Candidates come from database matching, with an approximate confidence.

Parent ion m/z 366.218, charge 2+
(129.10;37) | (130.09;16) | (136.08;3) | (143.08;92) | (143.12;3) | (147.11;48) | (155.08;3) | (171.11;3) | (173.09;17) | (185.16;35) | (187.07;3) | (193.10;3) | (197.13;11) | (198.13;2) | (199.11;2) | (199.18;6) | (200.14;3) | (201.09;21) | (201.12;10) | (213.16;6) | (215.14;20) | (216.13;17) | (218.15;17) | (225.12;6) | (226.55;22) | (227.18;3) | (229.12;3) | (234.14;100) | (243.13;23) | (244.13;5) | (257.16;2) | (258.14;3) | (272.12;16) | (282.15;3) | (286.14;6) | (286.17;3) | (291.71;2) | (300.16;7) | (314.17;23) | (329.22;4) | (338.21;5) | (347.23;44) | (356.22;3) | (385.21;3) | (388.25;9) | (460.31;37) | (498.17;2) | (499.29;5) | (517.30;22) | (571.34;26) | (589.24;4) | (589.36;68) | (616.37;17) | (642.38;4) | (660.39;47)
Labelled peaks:
- 147.11: y1
- 234.14: y2
- 347.23: y3
- 460.31: y4
- 589.36: y5
- 660.39: y6
- 143.08: b2
- 272.12: b3
- 385.21: b4
- 129.10: y1-H2O
- 130.09: y1-NH3
- 216.13: y2-H2O
- 329.22: y3-H2O
- 571.34: y5-H2O
- 286.17: y5-H2O++
- 642.38: y6-H2O
- 173.09: int AE-CO
- 199.18: int LL-CO
- 201.09: int AE
- 201.12: int LS
- 215.14: int EL-CO
- 225.12: int EL-H2O
- 227.18: int LL
- 243.13: int EL
- 314.17: int AEL
Top hit: AAELLSK
How sure: very likely, 95%
Bond coverage: 6 of 6; Neutral mass: 730.421 Da; Stretches of unproven order: none

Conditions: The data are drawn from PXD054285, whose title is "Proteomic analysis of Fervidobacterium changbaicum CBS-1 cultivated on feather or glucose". Sample species: Fervidobacterium changbaicum. Bead-beating protein extraction, short SDS-PAGE migration, single band excision, cysteine alkylation, trypsin digestion; Exploris 480 data-dependent acquisition, label-free spectral counting. Sample details: strain: CBS-1; genome: CP026721. The proteins had been digested by trypsin. The mass spectrometer used for acquisition was Orbitrap Exploris 480.